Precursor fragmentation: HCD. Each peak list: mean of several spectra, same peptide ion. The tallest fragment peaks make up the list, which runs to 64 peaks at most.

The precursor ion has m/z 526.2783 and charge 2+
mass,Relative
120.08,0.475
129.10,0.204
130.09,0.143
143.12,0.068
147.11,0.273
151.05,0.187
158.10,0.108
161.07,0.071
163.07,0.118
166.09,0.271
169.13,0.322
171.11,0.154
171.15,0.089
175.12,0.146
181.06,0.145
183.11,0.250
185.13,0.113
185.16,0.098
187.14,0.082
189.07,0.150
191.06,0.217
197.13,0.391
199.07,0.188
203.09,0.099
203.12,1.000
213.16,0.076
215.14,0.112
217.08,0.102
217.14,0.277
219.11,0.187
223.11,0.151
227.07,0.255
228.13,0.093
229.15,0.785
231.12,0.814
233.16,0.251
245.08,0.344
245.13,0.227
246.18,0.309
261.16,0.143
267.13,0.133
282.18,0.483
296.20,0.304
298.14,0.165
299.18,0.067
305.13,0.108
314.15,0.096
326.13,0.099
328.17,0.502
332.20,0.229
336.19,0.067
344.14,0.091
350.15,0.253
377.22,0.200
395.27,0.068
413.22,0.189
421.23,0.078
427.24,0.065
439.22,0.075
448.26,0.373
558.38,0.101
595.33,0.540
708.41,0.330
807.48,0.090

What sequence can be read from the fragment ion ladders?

The precursor ion at m/z 526.2783 carries charge 2+, so its neutral mass is 1050.542 Da.

y ladder (C-terminus first), start = water + proton (19.018):
y1 147.11: +128.09 = K
y2 246.18: +99.07 = V
y3 377.22: +131.04 = M
y4 448.26: +71.04 = A
y5 595.33: +147.07 = F
y6 708.41: +113.08 = L/I
y7 807.48: +99.07 = V
Spacing between the final y ion and MH+: 244.07 = a gap consistent with D + E, or M(+15.99) + P

b series from the N-terminal end, starting value H+ (1.007):
b2 245.08: +244.07 = a gap consistent with D + E, or M(+15.99) + P
b3 344.14: +99.06 = V

Result: {244.07}VLFAMVK, incomplete where a mass is shown. Mass does not tell L from I, so L stands for either.

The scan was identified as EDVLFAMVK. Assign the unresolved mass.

244.07 = ED (calculated 244.070)
Peptide mass: 1050.542 Da (calculated).

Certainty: 0.99
Fragment matches:
  120.08 immonium F
  129.10 y1-H2O
  130.09 y1-NH3
  147.11 y1
  217.08 a2
  227.07 b2-H2O
  229.15 y2-NH3
  245.08 b2
  246.18 y2
  326.13 b3-H2O
  332.20 int(LFA)
  344.14 b3
  350.15 int(FAM)
  377.22 y3
  439.22 b4-H2O
  448.26 y4
  595.33 y5
  708.41 y6
  807.48 y7